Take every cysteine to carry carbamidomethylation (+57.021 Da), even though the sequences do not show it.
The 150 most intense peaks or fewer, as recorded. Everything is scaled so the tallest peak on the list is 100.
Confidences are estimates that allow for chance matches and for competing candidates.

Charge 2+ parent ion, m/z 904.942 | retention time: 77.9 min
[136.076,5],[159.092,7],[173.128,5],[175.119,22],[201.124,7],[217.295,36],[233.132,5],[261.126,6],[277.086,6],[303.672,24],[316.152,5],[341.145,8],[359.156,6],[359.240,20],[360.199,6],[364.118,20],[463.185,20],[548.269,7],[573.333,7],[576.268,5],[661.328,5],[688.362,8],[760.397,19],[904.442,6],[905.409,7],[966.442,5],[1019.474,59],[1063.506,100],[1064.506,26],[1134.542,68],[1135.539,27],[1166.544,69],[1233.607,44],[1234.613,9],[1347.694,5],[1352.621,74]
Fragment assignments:
| m/z | ion |
|---|---|
| 175.119 | y1 |
| 359.240 | y3 |
| 573.333 | y5 |
| 688.362 | y6 |
| 966.442 | y8 |
| 1063.506 | y9 |
| 1134.542 | y10 |
| 1233.607 | y11 |
| 316.152 | b3 |
| 463.185 | b4 |
| 576.268 | b5 |
| 233.132 | int M[+15.9949]I-28 |
| 261.126 | int M[+15.9949]I |
| 277.086 | int EM[+15.9949] |
| 364.118 | int SEM[+15.9949] |
| 136.076 | immonium Y |
| 1064.506 | y9 iso1 |
| 1135.539 | y10 iso1 |
| 1234.613 | y11 iso1 |
Top hit: VSEM[+15.9949]IVAPYDDVDALR (confident, 99%)
Modifications: oxidation on M4
Intensity explained: 54%
Backbone bonds with an ion: 10 of 15
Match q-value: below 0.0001
Protein: N5-carboxyaminoimidazole ribonucleotide synthase (purK, A0AAX1K281)
Location: 44-59
Protein's organism: Streptococcus mutans
Precursor neutral mass: 1807.869 Da
Likely interfering peptide: AGETVWFGSDVGQVSDR, 2+, precursor 905.42. Ions: b4 359.156, y6 661.328, y7 760.397, y10 1019.474, y11 1166.544, y12 1352.621

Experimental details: Organism of origin: Streptococcus mutans serotype C. Conditions of this sample: material: cytoplasmic membrane; medium: Terleckyj defined medium; genotype: wild type. For digestion, trypsin was used. The data come from Q Exactive HF.